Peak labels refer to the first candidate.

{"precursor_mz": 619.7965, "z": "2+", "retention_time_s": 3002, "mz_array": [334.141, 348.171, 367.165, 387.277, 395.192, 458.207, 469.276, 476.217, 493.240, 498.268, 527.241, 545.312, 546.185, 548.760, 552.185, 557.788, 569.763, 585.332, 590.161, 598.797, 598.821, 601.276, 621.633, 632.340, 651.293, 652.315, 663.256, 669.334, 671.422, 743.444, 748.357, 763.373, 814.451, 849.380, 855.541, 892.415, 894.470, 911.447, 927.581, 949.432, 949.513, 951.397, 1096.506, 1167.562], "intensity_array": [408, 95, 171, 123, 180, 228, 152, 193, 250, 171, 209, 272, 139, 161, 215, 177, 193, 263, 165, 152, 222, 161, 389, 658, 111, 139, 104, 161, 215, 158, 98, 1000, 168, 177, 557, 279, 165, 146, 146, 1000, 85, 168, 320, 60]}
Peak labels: y5 545.312; y6 +S 632.340; y7 +M 763.373; y8 +Q(deam) 892.415; y9 +G 949.432; y10 +F 1096.506; y10^2+ 548.760; y11 +A 1167.562; b5 476.217; b10 951.397; b5-H2O 458.207; FGQ(deam) internal 334.141
Hits:
1) AAFGQ(deam)MSDAALR, probability 99%
PTMs: deamidation on Q5
Cleavages seen: 8 of 11
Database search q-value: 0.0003
Organism: Flavobacterium johnsoniae
Measured neutral mass: 1237.578 Da
Order not fixed by the main ion series: D8-A10, L11-R12

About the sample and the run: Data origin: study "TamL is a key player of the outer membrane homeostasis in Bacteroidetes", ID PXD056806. The material is from Flavobacterium johnsoniae. Experimental condition: medium: CYE medium. The digestion used trypsin. Spectra were acquired on timsTOF Pro.